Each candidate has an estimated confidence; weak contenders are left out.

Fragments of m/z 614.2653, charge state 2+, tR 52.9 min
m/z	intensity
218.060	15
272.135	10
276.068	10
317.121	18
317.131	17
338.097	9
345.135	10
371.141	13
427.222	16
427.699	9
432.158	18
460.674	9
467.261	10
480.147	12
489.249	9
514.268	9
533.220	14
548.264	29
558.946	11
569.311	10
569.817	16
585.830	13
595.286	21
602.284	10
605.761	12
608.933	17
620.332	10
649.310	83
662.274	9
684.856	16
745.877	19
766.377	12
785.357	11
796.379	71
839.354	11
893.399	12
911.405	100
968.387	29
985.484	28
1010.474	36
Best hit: C(cam)GVDFTVC(cam)NR - 99%
Modifications: carbamidomethylation on C1 and carbamidomethylation on C8
Elemental formula: C49H78N16O17S2
Error: -1.0 ppm
Share of listed intensity explained: 51%
Bonds covered: 5 of 9
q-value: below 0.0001
Source protein: Actin cytoskeleton-regulatory complex protein sla1 (sla1, O13736)
Protein positions: 805-814
Species: Schizosaccharomyces pombe
Residues the ladder does not order: C1-G2, V7-R10
Annotated peaks: y_4 (548.264); y_5 (649.310); y_6 (796.379); y_7 (911.405); y_8 (1010.474); b_2 (218.060); b_3 (317.131); b_4 (432.158); y_2-NH3 (272.135); y_7-H2O (893.399); parent-NH3++ (605.761)

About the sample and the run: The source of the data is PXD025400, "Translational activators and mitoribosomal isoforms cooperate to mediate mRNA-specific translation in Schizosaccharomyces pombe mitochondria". Organism: Schizosaccharomyces pombe 927. The study identifies translational activators (Cbp7, Cbp8) and partners controlling Cytb and Cox1 synthesis in fission yeast mitochondria. cMyc-tagged Cbp7, Mrh5 and Ppr4 were immunoprecipitated from mitochondrial extracts, with an untagged wild type as control, and co-purifying proteins were identified by LC-MS/MS. Sample conditions: material: mitochondria; extract: anti-cMyc immunoprecipitate. Proteins were proteolysed with trypsin. Spectra were acquired on timsTOF Pro.